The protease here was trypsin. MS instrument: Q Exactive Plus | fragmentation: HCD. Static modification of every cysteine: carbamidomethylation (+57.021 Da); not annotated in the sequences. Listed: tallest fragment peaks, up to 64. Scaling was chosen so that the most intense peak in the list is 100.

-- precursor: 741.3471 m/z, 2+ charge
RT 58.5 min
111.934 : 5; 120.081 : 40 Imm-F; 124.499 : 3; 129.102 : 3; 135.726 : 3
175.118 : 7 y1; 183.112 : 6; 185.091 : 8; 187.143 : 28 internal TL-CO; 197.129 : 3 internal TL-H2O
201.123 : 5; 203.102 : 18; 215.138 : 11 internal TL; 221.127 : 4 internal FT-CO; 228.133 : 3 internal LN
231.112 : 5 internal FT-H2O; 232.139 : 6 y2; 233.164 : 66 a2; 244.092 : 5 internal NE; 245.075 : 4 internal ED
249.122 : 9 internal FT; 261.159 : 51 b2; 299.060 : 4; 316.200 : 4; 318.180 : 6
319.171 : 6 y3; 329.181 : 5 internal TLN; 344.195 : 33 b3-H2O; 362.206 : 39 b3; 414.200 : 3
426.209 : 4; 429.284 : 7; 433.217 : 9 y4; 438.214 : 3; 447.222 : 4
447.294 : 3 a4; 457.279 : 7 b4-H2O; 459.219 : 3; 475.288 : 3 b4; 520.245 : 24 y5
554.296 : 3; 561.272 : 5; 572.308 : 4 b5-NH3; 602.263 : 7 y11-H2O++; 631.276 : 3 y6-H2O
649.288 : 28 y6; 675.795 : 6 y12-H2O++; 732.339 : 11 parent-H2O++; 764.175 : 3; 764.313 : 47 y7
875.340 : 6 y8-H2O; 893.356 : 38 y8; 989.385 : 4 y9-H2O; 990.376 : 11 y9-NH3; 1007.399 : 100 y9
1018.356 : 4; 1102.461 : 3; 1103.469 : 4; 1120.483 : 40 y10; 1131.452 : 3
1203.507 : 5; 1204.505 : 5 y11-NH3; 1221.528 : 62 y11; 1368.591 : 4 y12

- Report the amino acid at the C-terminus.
  That is arginine (R).

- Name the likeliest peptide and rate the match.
  * LFTLNEDESNSGR | 99%